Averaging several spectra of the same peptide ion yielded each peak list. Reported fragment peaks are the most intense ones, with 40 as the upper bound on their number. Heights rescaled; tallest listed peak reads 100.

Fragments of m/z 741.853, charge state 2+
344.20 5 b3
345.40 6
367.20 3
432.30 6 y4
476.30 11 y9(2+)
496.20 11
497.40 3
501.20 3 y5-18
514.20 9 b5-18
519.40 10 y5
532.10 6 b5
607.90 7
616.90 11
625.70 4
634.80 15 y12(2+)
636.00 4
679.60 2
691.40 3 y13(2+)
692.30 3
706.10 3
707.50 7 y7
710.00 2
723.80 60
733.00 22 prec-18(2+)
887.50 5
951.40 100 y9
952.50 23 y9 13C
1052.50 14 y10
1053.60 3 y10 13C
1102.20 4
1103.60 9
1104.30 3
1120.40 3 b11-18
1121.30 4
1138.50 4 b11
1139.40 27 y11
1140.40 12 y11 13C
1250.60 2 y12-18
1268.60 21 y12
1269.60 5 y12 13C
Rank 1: TLESTPM[Oxidation]STSSPTK (prob. 99%)
Elemental formula: C60H103N15O26S
Bond coverage: 9 of 13
Order not fixed by the main ion series: P6-M7, S8-T9, P12-K14

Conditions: Sample organism: Schizosaccharomyces pombe. Precursors were fragmented using CID. MS2 resolution: low (0.5 m/z tolerance).